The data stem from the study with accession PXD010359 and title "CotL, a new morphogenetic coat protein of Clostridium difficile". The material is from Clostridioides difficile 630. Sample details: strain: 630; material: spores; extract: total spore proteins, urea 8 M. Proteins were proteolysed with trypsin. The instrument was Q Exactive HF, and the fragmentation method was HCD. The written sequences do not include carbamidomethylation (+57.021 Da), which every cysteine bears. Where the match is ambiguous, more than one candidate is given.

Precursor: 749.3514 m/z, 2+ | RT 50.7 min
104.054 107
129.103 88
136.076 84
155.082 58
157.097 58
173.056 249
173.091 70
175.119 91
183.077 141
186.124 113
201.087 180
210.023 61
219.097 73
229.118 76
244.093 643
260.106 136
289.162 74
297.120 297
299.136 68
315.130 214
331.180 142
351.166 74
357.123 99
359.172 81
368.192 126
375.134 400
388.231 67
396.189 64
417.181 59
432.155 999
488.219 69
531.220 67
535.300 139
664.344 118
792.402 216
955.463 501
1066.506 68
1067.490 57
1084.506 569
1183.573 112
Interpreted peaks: y1 175.12; y2 289.16; y3 388.23; y4 535.30; y5 664.34; y6 792.40; y7 955.46; y8 1084.51; y9 1183.57; b2 201.09; b3 315.13; b2-18 183.08; b3-18 297.12; b4-18 396.19; a2 173.09; int VE 229.12; immonium Y 136.08
Peptide call: EANVEYQEFVNR
Match probability: 0.99
Alternative assignments: n/a
Modifications: none
Calculated mass: 1496.6896 Da
Precursor mass error: -0.9 ppm
Cleavages seen: 10 of 11
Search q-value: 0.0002
From protein: M18 family aminopeptidase (CD630_03290, Q18D72)
Location: 365-376
Species: Clostridioides difficile
Order taken from the database: E1-A2